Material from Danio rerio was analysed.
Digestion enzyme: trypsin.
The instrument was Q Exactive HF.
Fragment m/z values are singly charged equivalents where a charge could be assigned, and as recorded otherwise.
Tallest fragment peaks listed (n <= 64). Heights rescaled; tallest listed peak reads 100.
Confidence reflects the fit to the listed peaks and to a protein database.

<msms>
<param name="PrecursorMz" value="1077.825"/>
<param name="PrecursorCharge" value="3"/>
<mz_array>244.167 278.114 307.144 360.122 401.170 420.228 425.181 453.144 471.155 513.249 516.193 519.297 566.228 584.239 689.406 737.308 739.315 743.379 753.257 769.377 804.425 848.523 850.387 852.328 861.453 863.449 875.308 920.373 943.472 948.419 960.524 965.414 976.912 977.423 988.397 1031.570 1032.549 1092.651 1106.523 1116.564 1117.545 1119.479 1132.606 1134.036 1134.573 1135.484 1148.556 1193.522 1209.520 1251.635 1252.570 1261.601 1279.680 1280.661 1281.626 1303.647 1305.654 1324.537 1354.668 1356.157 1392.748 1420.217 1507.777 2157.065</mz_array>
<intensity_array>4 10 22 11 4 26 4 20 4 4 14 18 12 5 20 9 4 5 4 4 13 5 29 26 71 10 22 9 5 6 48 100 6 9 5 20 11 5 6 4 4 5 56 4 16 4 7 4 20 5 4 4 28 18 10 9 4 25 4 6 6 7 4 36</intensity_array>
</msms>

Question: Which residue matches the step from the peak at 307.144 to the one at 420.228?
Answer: A difference of 113.084 is observed; it matches leucine or isoleucine (L/I), residue mass 113.084.

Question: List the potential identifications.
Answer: DPDC[Carbamidomethyl]QHVLPM[Oxidation]DPSTDDLFTAVGDGIVLC[Carbamidomethyl]K
Confidence in the match: almost certain, 99%
Other possibilities: none close

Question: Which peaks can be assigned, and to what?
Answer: 965.41 -> b8+ | 861.45 -> y8+ | 1132.61 -> y11+ | 960.52 -> y9+ | 1279.68 -> y12+ | 852.33 -> b7+ | 420.23 -> y3+ | 1324.54 -> b11+ | 307.14 -> y2+ | 1209.52 -> b10+ | 689.41 -> y6+ | 1031.57 -> y10+ | 519.30 -> y4+ | 516.19 -> PSTDD internal | 804.43 -> y7+ | 360.12 -> PM[Oxidation]D internal | 977.42 -> b17++ isotope | 737.31 -> PDC[Carbamidomethyl]QHV internal | 920.37 -> b16++ | 1392.75 -> y13+ | 976.91 -> b17++ | 1507.78 -> y14+ | 753.26 -> b6+ | 401.17 -> DPST internal | 1134.04 -> y21++

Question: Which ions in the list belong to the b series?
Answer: b6, b7, b8, b10, b11, b16 and b17.

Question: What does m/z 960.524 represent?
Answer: mz=960.524; ion=y9+; description=the last 9 residues (VGDGIVLCK), charge 1+

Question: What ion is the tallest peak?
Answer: m/z 965.414 is labelled b8+, which refers to the first 8 residues (DPDCQHVL), charge 1+.